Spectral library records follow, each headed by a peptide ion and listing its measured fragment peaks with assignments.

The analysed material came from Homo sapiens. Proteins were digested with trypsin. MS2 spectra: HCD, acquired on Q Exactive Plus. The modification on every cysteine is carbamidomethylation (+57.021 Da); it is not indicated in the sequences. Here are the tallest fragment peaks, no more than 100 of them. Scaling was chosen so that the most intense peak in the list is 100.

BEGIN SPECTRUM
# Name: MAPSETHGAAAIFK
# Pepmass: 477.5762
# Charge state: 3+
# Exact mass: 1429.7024
ProductMz        rel. int. [%]    Ion
==================================================
755.377          100
171.150          74
175.090          64               a_2
120.081          62               F immonium
130.069          51
129.103          48               y_1-H2O
104.054          45               M immonium
754.376          41
147.113          41               y_1
294.182          33               y_2
110.072          24               H immonium
822.374          24
410.216          24               y_12³⁺
130.086          24               y_1-NH3
566.294          23               y_11²⁺
199.144          22
203.085          19               b_2
614.822          19               y_12²⁺
677.401          18               y_7
136.076          18
201.124          15
854.452          13
725.327          13
411.691          12
555.261          12
814.456          12               y_8
159.113          11
376.170          11
338.182          11
554.258          10
935.457          10
708.371          10
407.731          10               y_8²⁺
175.119          9
423.217          9
668.341          9
101.072          9
173.128          9
751.341          8
915.510          8                y_9
262.628          7
185.093          7
637.331          7
552.244          7                int. PSETH
521.283          7
458.257          6                y_9²⁺
271.141          6                int. GAAA
187.108          6
665.814          6
158.064          6
667.340          6
276.171          6                y_2-H2O
557.287          6                y_11-H2O²⁺
157.098          6
207.113          5
838.402          5
680.301          5
845.426          5
314.135          5                int. PSE
296.127          5                int. PSE-H2O
141.103          5
522.775          5                y_10²⁺
840.372          5
258.146          5
276.626          5
321.157          5
549.342          5                y_5
239.113          4
217.082          3
304.129          3
158.093          3
490.264          3
167.082          3
513.775          3                y_10-H2O²⁺
402.686          3
120.090          2
693.302          2
240.135          2
129.066          2
407.265          2                y_3
1131.582         2                y_11
115.087          2
340.654          2
268.165          2
102.056          2                E immonium
275.173          2                y_5²⁺
678.395          2
249.160          2
301.131          2
397.171          2                b_8-H2O²⁺
397.692          2
654.288          2
384.224          2
415.181          2                int. PSET
318.128          2                int. SET
650.338          2                y_13²⁺
286.175          2
524.255          2
619.328          2
129.112          2
END SPECTRUM
Confidence: firm, 99%

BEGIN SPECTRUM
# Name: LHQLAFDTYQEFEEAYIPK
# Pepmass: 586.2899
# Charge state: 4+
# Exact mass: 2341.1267
ProductMz        rel. int. [%]    Ion
==================================================
120.081          100              F immonium
244.166          55               y_2
136.076          47               Y immonium
663.383          18
102.055          16               E immonium
251.149          15               b_2
563.328          14               b_5
110.072          14               H immonium
379.208          12               b_3
147.113          12               y_1
564.319          12
129.103          11               y_1-H2O
873.515          10
175.119          10
101.071          10               Q immonium
183.149          10               int. IP-CO
522.270          9
492.291          8                b_4
364.150          8                int. FDT
357.252          8                y_3
211.144          7                int. IP
720.390          5                y_6
258.108          5                int. QE
591.349          5                y_5
124.040          4
226.154          4                y_2-H2O
825.426          4                b_7
201.123          4
277.118          4                int. EF
710.397          4                b_6
199.181          4
407.200          4
910.485          4
1007.577         4
131.081          3
849.441          3                y_7
103.054          3
1120.646         3
346.141          3                int. FDT-H2O
241.081          3
926.468          3                b_8
215.139          3
130.086          3                y_1-NH3
908.473          3
199.088          3
831.447          3
536.262          3                b_9-H2O²⁺
913.467          3
942.455          3
185.165          3
450.243          3                int. HQLA
776.470          3
765.389          3
244.140          3
292.128          3                int. YQ
596.305          3
181.097          3
263.102          3                int. FD
249.123          3                int. EF-CO
733.367          3
159.091          3
235.147          3
233.164          3
268.171          3
335.137          3
242.148          2                int. QL
393.186          2
240.098          2                int. QE-H2O
417.246          2
388.150          2
119.050          2
159.078          2
113.072          2
334.142          2                int. AFD
312.117          2
420.787          2
223.724          2
117.038          2
187.107          2
END SPECTRUM
Confidence: firm, 99%

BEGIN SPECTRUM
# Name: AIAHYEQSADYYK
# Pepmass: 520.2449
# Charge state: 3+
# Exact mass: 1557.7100
ProductMz        rel. int. [%]    Ion
==================================================
157.134          100              a_2
136.076          54               Y immonium
110.072          53               H immonium
209.103          51
147.113          48               y_1
129.102          44               y_1-H2O
869.484          38
143.082          32
745.372          31
130.086          29               y_1-NH3
101.071          28               Q immonium
185.128          27               b_2
744.370          26
171.076          26
294.181          23
310.176          23               y_2
159.113          22
418.743          22
726.432          21
746.336          20               y_6
120.081          19
419.238          19
772.475          17
491.769          17
175.119          17
473.241          16               y_3
588.266          15               y_4
372.166          14               int. AHY
1166.499         13               y_9
837.470          13
192.077          12
385.218          12
467.747          12
685.331          12               b_6
181.109          11
145.097          11
267.109          11
901.520          11
659.301          11               y_5
699.413          10
435.246          10
756.433          10
300.062          10
173.092          10
299.062          9
187.108          9
204.134          8
503.296          8
725.440          8
868.490          8
853.385          8
743.366          8
393.225          8                b_4
166.061          7
925.523          7
463.271          7
274.103          7                int. SAD
583.354          7
836.470          7
239.115          6
857.368          6                y_7-NH3
201.124          6
501.208          6                int. AHYE
301.129          6
892.436          6
1149.474         6                y_9-NH3
249.098          6
630.300          6
1003.431         6                y_8
511.284          5
131.081          5
652.269          5
102.056          5                E immonium
702.356          5
260.197          5
251.104          5
445.749          5
427.747          5
687.798          5                y_11²⁺
670.295          5
159.077          5
200.103          5
322.187          5                int. IAH
276.169          5
771.469          5
555.324          5
813.390          5                b_7
629.266          5
812.432          4
136.086          4
455.282          4
523.305          4
350.135          4                int. ADY
167.055          4
317.219          4
643.772          4                y_10-NH3²⁺
292.165          4                y_2-H2O
753.459          4
556.294          4                b_5
199.180          4
END SPECTRUM
Confidence: firm, 99%